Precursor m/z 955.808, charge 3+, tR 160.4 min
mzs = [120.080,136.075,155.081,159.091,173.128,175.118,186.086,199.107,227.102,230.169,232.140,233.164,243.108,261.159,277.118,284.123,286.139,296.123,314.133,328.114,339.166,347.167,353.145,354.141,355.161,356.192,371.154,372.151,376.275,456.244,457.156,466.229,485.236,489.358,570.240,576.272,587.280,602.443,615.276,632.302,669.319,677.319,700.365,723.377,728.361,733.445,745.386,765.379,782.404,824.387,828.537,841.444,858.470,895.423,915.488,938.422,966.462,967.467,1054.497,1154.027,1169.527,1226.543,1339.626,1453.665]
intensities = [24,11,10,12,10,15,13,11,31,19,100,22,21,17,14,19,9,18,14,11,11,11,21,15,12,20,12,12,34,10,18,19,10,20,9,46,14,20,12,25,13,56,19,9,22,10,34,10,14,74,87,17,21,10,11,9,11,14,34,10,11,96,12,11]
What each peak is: 175.118 -> y1, 232.140 -> y2, 347.167 -> y3, 576.272 -> y6, 677.319 -> y7, 339.166 -> y7++, 824.387 -> y8, 1054.497 -> y10, 1169.527 -> y11, 1226.543 -> y12, 1339.626 -> y13, 1453.665 -> y14, 261.159 -> b2, 632.302 -> b5, 745.386 -> b6, 858.470 -> b7, 915.488 -> b8, 615.276 -> b5-NH3, 728.361 -> b6-NH3, 841.444 -> b7-NH3, 233.164 -> a2, 155.081 -> int. GP, 186.086 -> int. AN, 199.107 -> int. PE-CO, 227.102 -> int. PE, 243.108 -> int. NQ, 277.118 -> int. FE, 284.123 -> int. GPE, 286.139 -> int. IGD, 296.123 -> int. PES-H2O, 314.133 -> int. PES, 354.141 -> int. ENQ-H2O, 356.192 -> int. NQL, 371.154 -> int. GPES, 372.151 -> int. ENQ, 485.236 -> int. ENQL, 120.080 -> Imm-F
Possible sequences:
1) LFENQLIGPESIANIGDVMFTGTADGR (0.99)
Modified residues: none | From protein: Adipocyte plasma membrane-associated protein (APMAP, A0ABI7VY13) | Taxon: Felis catus | Observed mass: 2864.402 Da | Residues whose order the peaks leave open: L1-F2, E3-Q5, P9-A13, V18-M19, G22-A24

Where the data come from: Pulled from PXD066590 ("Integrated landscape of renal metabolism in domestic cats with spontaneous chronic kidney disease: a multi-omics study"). Sample: Felis catus. Conditions of this sample: material: kidney cortex. Proteins were subjected to digestion with trypsin. Data acquired on Orbitrap Fusion Lumos.